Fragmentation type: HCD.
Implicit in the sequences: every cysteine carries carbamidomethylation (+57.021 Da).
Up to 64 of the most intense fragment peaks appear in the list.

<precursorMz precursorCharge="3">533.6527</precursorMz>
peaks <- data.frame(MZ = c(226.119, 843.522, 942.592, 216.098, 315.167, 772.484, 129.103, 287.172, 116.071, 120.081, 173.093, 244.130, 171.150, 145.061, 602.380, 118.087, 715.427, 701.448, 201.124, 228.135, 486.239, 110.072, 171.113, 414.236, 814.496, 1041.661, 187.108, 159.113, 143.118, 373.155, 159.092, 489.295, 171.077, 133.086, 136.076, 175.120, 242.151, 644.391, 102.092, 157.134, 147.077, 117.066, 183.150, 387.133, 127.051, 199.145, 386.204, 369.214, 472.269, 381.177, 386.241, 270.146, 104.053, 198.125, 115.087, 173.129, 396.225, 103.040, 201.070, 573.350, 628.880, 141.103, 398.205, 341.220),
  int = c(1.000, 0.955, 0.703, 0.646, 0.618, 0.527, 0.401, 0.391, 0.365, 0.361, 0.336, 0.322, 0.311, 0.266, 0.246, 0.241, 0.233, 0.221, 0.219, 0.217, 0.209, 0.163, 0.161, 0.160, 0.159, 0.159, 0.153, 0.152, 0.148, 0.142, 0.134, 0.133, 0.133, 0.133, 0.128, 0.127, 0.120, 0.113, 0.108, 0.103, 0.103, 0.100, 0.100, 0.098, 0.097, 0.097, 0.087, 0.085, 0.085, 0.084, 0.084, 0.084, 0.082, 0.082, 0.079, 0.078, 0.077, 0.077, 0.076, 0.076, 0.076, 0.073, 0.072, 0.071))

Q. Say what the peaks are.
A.
y3 +WRK 489.295
y4 +I 602.380
y5 +V 701.448
y6 +A 772.484
y7 +A 843.522
y8 +V 942.592
y9 +V 1041.661
y12(2+) +SGA 628.880
b2 +GS 145.061
b3 +V 244.130
y1-H2O 129.103
y3-NH3 472.269
b2-H2O 127.051
b3-H2O 226.119
a2 117.066
internal SGA 216.098
internal GAV 228.135
internal VAA 242.151
internal VSGA 315.167
internal AVVA 341.220
W immonium 159.092

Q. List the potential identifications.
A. GSVVSGAVVAAVIWRK
How sure: confident, 99%